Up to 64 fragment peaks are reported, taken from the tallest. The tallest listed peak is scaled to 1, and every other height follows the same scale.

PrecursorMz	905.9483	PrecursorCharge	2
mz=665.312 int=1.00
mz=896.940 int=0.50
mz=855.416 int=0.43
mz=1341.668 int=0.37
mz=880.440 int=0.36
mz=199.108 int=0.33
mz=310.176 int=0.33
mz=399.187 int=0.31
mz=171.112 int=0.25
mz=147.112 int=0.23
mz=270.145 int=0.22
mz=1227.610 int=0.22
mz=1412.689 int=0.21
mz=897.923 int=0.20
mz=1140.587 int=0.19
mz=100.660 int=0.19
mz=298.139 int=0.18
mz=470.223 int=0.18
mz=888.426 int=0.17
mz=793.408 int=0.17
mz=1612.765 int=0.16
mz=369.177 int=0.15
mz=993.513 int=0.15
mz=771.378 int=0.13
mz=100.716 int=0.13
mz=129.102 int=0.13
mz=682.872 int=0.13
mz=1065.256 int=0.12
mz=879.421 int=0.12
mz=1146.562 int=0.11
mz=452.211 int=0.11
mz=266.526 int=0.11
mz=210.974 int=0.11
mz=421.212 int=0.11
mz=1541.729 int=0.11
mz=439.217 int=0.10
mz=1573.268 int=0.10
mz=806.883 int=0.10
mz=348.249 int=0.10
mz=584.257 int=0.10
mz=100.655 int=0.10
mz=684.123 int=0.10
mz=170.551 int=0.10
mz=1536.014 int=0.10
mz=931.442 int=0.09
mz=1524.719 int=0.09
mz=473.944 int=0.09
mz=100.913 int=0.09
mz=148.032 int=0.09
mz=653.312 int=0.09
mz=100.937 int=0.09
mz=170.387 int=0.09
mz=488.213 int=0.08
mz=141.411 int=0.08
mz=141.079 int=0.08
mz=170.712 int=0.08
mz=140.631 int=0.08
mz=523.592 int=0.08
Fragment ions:
- y1, 147.112
- y2, 310.176
- y3, 439.217
- y5, 665.312
- y6, 793.408
- y7, 880.440
- y8, 993.513
- y9, 1140.587
- y10, 1227.610
- y11, 1341.668
- y12, 1412.689
- y13, 1541.729
- y13 2+, 771.378
- y14, 1612.765
- y14 2+, 806.883
- y15 2+, 855.416
- b2, 199.108
- b3, 270.145
- b4, 399.187
- b5, 470.223
- b6, 584.257
- b9, 931.442
- b11, 1146.562
- y1-H2O, 129.102
- y3-H2O, 421.212
- y13-NH3, 1524.719
- b5-H2O, 452.211
- a2, 171.112
- parent-H2O 2+, 896.940
- int(PAE), 298.139
- int(PAEA), 369.177
ID: TPAEANSFLSKPEEYK
Chance of being right: 99%
Other candidates: none
Precursor error: +2.0 ppm
From protein: E1 ubiquitin-activating enzyme (AXG93_421s1070, A0A176VKI0)
Residues whose order the peaks leave open: P12-E13

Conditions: Material from Marchantia polymorpha was analysed. Experimental condition: run type: fraction series; material: thallus with rhizoids; pooled conditions: Tak-1, Tak-2, Mpfer-1, Mpmri-1; extract: strong cation exchange fractionation; fraction: SCX fraction 6. The digestion used trypsin. Fragment spectra were generated by HCD and measured on Q Exactive Plus.